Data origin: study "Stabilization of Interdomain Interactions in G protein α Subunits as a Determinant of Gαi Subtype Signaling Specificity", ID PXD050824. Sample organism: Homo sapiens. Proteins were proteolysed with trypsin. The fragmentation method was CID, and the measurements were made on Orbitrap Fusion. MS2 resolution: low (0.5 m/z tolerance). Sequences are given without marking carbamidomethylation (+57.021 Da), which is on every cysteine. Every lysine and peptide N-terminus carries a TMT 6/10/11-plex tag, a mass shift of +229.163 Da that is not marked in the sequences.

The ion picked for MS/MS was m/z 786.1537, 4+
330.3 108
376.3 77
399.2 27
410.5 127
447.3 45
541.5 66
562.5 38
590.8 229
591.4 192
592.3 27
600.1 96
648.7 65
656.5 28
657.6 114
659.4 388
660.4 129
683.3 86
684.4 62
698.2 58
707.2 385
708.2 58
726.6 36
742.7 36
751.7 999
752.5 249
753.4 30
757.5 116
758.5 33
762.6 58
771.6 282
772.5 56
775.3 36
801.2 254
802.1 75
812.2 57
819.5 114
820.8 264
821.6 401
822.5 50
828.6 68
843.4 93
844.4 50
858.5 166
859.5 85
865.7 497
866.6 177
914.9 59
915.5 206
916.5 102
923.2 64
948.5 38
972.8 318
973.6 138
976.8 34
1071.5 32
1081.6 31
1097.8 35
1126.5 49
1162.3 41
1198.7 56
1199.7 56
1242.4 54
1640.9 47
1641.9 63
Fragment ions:
mz,ion
376.3,y1 +K
447.3,y2 +A
562.5,y3 +D
659.4,y4 +P
330.3,y4^2+
819.5,y5 +C
410.5,y5^2+
948.5,y6 +E
751.7,y11^2+
801.2,y12^2+ +V
865.7,y13^2+ +E
914.9,y14^2+ +V
972.8,y15^2+ +D
757.5,b5
858.5,b6 +T
915.5,b7 +G
1198.7,b10 +PSV
600.1,b10^2+
657.6,b11^2+ +D
707.2,b12^2+ +V
771.6,b13^2+ +E
1640.9,b14 +V
820.8,b14^2+
976.8,b17^2+ +PDV
1097.8,b19^2+ +EL
1162.3,b20^2+ +E
1081.6,b9-H2O
762.6,b13-H2O^2+
660.4,y4 iso1
758.5,b5 iso1
859.5,b6 iso1
916.5,b7 iso1
Likeliest peptide: LEGDLTGPSVDVEVPDVELECPDAK (confidence 99%)
Formula: C130[13C]8H223N29[15N]2O49S
Monoisotopic mass: 3140.5841 Da
Source protein: Neuroblast differentiation-associated protein AHNAK (AHNAK, Q09666)
Residues: 2142-2166
Taxon: Homo sapiens
Neutral mass: 3140.586 Da
Order taken from the database: L1-L5, P8-V10, P15-V17, E18-L19